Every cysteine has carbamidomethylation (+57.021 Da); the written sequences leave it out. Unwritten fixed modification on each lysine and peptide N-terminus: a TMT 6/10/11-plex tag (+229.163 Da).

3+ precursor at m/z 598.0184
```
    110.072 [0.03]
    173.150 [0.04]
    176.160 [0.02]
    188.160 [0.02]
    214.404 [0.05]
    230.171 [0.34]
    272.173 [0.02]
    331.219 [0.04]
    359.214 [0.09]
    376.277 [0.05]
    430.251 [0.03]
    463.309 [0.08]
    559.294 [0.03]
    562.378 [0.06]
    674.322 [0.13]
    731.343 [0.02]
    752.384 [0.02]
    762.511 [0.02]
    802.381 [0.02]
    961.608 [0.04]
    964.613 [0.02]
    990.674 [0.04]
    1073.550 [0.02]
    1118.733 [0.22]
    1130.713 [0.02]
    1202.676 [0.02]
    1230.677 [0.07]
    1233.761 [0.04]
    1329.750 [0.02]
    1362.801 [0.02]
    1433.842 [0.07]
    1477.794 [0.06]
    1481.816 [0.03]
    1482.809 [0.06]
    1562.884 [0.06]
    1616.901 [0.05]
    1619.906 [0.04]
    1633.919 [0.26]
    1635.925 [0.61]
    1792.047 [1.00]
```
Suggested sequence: EAEDGAAKVSK, 0.99
Mods: only the fixed ones; Formula: C69[13C]12H137N16[15N]3O25; Calculated mass: 1791.0347 Da; Mass error: -0.7 ppm; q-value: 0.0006; From protein: Structural maintenance of chromosomes protein 2 (SMC2, O95347); Location: 923-933; Taxon: Homo sapiens; Neutral mass: 1791.033 Da; Residues whose order the peaks leave open: A7-K8
Fragment matches: y1 +K (376.277), y2 +S (463.309), y3 +V (562.378), y5 +AK (990.674), y7 +GA (1118.733), y8 +D (1233.761), y9 +E (1362.801), y10 +A (1433.842), b1 +E (359.214), b2 +A (430.251), b3 +E (559.294), b4 +D (674.322), b5 +G (731.343), b6 +A (802.381), b8 +AK (1230.677), b9 +V (1329.750), a1 (331.219), a8 (1202.676), precursor (1792.047), cleaved tag (230.171)

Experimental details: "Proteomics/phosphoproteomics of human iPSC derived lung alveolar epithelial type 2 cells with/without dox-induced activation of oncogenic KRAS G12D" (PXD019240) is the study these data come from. Source species: Homo sapiens. The sample: strain: iPSC line with NKX2-1 GFP and SFTPC tdTomato reporters; material: iPSC-derived alveolar epithelial type 2 cells; genotype: doxycycline-inducible KRAS G12D in AAVS1; extract: whole proteome; tmt mix: doxycycline vs vehicle. Digestion was done with trypsin. Instrument = Q Exactive HF-X. Multiply charged fragments may be listed at their singly charged m/z, since the data were charge-deconvoluted.